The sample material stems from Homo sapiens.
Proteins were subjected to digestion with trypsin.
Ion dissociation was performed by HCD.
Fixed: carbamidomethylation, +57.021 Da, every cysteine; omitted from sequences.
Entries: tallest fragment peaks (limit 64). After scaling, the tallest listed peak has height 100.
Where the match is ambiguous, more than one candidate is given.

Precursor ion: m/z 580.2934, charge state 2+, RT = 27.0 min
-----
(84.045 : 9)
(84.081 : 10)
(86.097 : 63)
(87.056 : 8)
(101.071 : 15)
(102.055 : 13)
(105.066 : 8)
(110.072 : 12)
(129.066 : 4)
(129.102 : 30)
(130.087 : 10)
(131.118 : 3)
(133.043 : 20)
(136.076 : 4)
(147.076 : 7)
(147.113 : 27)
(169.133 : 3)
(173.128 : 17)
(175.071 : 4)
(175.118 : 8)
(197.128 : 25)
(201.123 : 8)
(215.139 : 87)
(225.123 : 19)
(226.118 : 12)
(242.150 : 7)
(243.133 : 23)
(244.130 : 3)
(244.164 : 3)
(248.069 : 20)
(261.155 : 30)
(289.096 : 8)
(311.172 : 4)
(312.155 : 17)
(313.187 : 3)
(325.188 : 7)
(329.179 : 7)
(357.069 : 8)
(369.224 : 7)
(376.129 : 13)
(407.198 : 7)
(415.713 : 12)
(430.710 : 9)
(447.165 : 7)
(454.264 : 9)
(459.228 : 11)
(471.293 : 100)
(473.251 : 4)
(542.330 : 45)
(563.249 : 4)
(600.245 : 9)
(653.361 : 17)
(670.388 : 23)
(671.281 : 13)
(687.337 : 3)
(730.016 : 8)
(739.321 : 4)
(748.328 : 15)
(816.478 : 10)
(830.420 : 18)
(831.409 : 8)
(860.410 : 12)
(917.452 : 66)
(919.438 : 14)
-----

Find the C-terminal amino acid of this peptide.
K (lysine).

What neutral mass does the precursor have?
From (m/z − 1.00728) × 2 we get 1158.572 Da.

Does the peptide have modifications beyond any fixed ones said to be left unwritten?
No, there is none to report.

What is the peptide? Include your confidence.
ELSCQAPLNK - very strong

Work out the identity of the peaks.
84.045  immonium E-H2O
84.081  immonium K-NH3
86.097  immonium L/I
87.056  immonium N
101.071  immonium Q
102.055  a1
129.102  y1-H2O
130.087  y1-NH3
133.043  immonium C(cam)
147.113  y1
173.128  internal-LS-CO
201.123  internal-LS
215.139  a2
225.123  b2-H2O
243.133  b2
244.130  y2-NH3
248.069  internal-SC
261.155  y2
289.096  internal-CQ
312.155  b3-H2O
325.188  internal-PLN
376.129  internal-SCQ
407.198  y7-NH3^2
415.713  y7^2
447.165  internal-SCQA
454.264  y4-NH3
459.228  y8^2
471.293  y4
542.330  y5
600.245  b5-H2O
653.361  y6-NH3
670.388  y6
671.281  b6-H2O
830.420  y7
917.452  y8

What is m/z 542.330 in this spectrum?
For m/z 542.330, the assignment is y5: the last 5 residues (APLNK), charge 1+.